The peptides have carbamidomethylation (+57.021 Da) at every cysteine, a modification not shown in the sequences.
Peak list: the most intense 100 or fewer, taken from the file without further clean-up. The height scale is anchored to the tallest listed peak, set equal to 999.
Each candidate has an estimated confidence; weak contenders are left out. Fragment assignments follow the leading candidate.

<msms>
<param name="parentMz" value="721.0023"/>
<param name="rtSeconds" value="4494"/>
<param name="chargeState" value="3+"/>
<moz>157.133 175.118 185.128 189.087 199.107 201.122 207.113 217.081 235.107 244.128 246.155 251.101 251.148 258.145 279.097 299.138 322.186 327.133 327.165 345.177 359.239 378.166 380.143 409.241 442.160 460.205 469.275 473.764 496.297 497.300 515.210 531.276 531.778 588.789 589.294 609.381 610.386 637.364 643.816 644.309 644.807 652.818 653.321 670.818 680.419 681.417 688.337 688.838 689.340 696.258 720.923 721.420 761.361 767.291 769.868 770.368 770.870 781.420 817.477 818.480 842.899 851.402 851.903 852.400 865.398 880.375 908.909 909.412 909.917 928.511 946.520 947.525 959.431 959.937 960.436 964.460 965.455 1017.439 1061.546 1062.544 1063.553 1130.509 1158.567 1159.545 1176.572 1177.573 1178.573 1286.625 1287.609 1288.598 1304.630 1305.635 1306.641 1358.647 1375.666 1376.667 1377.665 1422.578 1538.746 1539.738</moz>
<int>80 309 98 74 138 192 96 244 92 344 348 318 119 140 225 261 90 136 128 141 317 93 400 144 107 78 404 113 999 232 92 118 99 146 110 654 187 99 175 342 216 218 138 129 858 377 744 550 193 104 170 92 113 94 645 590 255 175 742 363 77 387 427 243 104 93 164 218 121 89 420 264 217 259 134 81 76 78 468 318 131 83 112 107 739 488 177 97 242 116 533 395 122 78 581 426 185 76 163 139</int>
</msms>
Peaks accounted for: 496.297 y4, 680.419 y6, 688.337 y12(2+), 817.477 y7, 1176.572 y10, 609.381 y5, 769.868 y13(2+), 770.368 y13(2+) isotope, 1375.666 y12, 688.838 y12(2+) isotope, 1304.630 y11, 1177.573 y10 isotope, 1061.546 y9, 851.903 y14(2+) isotope, 1376.667 y12 isotope, 946.520 y8, 380.143 internal-TDY, 1305.635 y11 isotope, 851.402 y14(2+), 681.417 y6 isotope, 818.480 y7 isotope, 246.155 y2, 244.128 b3, 644.309 y11-NH3(2+), 251.101 internal-DY-CO, 1062.544 y9 isotope, 359.239 y3, 175.118 y1, 947.525 y8 isotope, 299.138 internal-YY-CO, 959.937 y16(2+) isotope, 770.870 y13(2+) 2nd isotope, 217.081 internal-TD, 852.400 y14(2+) 2nd isotope, 1287.609 y11-NH3, 497.300 y4 isotope, 279.097 internal-DY, 909.412 y15(2+) isotope, 652.818 y11(2+), 959.431 y16(2+), 644.807 y11-NH3(2+) isotope, 689.340 y12(2+) 2nd isotope, 201.122 internal-VT, 610.386 y5 isotope, 1377.665 y12 2nd isotope, 1178.573 y10 2nd isotope, 643.816 y11-H2O(2+), 908.909 y15(2+), 588.789 y10(2+), 409.241 y7(2+), 345.177 b4, 258.145 internal-GVT, 653.321 y11(2+) isotope, 327.133 internal-YY, 960.436 y16(2+) 2nd isotope, 1063.553 y9 2nd isotope, 327.165 b4-H2O, 1306.641 y11 2nd isotope, 909.917 y15(2+) 2nd isotope, 251.148 internal-LH, 531.276 y9(2+), 761.361 y13-NH3(2+), 473.764 y8(2+), 1158.567 y10-H2O, 589.294 y10(2+) isotope, 442.160 internal-DYY, 1159.545 y10-NH3, 531.778 y9(2+) isotope, 185.128 internal-AL, 1286.625 y11-H2O, 207.113 internal-YA-CO, 235.107 internal-YA, 322.186 internal-HAL, 928.511 y8-H2O, 157.133 internal-AL-CO, 1358.647 y12-NH3, 460.205 b5, 189.087 internal-TD-CO
Shortlist:
1. SGVTDYYAQDDEHALHIAR (confidence 99%)
Mods: none | Elemental formula: C93H137N27O33 | Monoisotopic mass: 2159.9872 Da | Precursor mass error: -1.0 ppm | Intensity explained: 89% | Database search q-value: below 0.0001

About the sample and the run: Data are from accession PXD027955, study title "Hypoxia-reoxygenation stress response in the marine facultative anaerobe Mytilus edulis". The sample analysed here came from Mytilus edulis. Cleavage enzyme: trypsin. What were the spectra measured on? Q Exactive.